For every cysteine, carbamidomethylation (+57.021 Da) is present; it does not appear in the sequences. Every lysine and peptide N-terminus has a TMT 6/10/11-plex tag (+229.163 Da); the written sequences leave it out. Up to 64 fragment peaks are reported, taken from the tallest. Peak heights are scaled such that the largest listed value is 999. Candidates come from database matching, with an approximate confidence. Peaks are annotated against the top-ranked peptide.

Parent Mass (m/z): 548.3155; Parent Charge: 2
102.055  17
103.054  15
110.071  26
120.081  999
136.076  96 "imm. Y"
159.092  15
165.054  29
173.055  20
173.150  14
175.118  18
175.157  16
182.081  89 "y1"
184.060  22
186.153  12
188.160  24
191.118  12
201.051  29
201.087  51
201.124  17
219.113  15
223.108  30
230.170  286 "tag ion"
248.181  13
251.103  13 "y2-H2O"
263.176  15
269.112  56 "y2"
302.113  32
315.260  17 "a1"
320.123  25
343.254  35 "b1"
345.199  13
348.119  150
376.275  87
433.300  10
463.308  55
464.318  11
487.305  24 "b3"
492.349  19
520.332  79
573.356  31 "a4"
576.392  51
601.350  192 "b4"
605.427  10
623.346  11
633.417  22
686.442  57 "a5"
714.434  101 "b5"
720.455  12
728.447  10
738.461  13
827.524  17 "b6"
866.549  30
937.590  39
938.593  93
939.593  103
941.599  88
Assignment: LSGNILSY
Confidence in the match: 99%
Close rivals: none
Modified residues: only the fixed ones | Molecular formula: C47[13C]4H83N10[15N]O15 | Monoisotopic mass: 1094.6175 Da | Backbone bonds with an ion: 6 of 7 | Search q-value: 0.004 | Cleavage: one end was not made by the enzyme

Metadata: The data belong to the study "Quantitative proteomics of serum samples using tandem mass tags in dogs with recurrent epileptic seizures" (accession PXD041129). The sample analysed here came from Canis lupus. Experimental condition: material: serum. The proteins underwent trypsin digestion. The mass spectrometer was Q Exactive.